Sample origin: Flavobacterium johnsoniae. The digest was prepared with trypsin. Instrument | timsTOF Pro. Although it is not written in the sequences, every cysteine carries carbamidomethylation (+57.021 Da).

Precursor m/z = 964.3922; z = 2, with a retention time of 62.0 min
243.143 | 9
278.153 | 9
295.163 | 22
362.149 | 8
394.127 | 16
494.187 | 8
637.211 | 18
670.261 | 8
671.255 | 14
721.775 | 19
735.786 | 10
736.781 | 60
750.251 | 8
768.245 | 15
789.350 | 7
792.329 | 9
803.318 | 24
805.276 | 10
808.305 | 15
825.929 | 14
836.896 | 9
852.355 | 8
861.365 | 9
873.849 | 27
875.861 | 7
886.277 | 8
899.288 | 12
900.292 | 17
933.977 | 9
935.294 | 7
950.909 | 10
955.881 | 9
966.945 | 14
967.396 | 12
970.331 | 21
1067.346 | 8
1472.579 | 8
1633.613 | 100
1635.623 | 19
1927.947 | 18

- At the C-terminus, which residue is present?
  Tyrosine, Y.

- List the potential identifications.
  DDYNEMMANKEEYIY - 0.99

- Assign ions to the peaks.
  int NK at 243.143, y2 at 295.163, b3 at 394.127, b5 at 637.211, b11^2 at 671.255, b12^2 at 735.786, b6-H2O at 750.251, b6 at 768.245, b13-H2O^2 at 808.305, b14^2 at 873.849, b7 at 899.288, p-NH3^2 at 955.881, b8 at 970.331, b9-NH3 at 1067.346, b13 at 1633.613

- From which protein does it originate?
  DNA-directed RNA polymerase subunit beta' (rpoC, A5FIJ4), residues 1422 to 1436.

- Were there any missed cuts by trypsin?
  1 in total, after K10.

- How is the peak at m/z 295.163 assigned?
  Peak at m/z 295.163, assigned y2: the last 2 residues (IY), charge 1+.

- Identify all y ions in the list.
  y2.